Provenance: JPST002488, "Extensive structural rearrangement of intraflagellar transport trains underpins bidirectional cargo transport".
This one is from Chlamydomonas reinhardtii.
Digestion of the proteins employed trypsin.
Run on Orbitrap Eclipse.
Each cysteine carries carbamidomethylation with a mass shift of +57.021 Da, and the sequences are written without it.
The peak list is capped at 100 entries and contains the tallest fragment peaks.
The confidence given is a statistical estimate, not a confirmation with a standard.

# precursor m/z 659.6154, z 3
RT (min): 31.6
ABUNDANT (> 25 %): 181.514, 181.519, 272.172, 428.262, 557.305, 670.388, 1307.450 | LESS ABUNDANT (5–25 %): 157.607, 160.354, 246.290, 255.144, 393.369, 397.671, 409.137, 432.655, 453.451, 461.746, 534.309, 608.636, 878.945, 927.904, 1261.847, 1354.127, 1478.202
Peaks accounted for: 272.172 (y(2) +PR), 428.262 (y(4) +GV), 557.305 (y(5) +E), 670.388 (y(6) +L), 1307.450 (b(14)), 255.144 (y(2)-NH3)
Best match: GSGTGEGDEGTDDELEGVPR
Assignment confidence: low, 60%
Observed mass: 1975.824 Da